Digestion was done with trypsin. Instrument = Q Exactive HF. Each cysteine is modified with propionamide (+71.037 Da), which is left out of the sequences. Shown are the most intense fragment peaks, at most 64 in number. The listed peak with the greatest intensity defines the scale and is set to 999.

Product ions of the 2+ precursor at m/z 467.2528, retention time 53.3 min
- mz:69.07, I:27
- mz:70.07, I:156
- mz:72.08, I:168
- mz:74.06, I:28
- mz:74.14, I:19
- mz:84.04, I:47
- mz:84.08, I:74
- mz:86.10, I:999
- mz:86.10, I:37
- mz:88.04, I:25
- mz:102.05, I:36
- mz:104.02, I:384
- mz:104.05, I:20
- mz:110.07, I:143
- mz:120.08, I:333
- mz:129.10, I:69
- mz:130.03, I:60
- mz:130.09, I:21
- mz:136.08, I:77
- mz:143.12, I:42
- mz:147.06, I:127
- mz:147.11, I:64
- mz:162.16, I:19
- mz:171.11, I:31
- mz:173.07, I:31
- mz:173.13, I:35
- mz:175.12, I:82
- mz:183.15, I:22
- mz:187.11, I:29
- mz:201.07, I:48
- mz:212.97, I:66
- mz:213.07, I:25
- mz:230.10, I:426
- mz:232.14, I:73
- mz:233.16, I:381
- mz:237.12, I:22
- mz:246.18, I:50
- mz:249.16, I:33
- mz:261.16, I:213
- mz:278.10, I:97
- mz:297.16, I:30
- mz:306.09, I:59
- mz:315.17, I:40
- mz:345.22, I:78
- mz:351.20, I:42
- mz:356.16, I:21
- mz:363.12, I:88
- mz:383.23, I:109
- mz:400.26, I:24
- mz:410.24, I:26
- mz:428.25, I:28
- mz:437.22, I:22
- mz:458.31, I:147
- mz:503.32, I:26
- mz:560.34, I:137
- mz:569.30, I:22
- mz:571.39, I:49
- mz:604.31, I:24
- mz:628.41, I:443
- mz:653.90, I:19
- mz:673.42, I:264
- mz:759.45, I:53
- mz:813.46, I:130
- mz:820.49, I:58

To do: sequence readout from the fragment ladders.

The precursor appears at m/z 467.2528 with charge 2+; its neutral mass is 932.491 Da.

y-ion series, C-terminus onward, starting at 19.018 (water plus a proton):
y1 175.12: +156.10 = R
y2 232.14: +57.02 = G
y3 345.22: +113.08 = L/I
y4 458.31: +113.09 = L/I
y5 571.39: +113.08 = L/I
y6 628.41: +57.02 = G
y7 759.45: +131.04 = M
How far from the last y ion to MH+? 174.05 = C(+71.04)

b series read N-terminus first; origin at a proton (1.007):
b2 306.09: +305.08 = maybe C(+71.04) + M; order not shown
b3 363.12: +57.03 = G

The match is CMGLLIGR (calculated mass 932.494 Da). The ladders do not distinguish L from I.

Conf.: very high
Ions assigned:
175.12: y(1)
232.14: y(2)
345.22: y(3)
458.31: y(4)
571.39: y(5)
628.41: y(6)
759.45: y(7)
306.09: b(2)
363.12: b(3)
147.06: a(1)
278.10: a(2)
86.10: imm. L/I
104.05: imm. M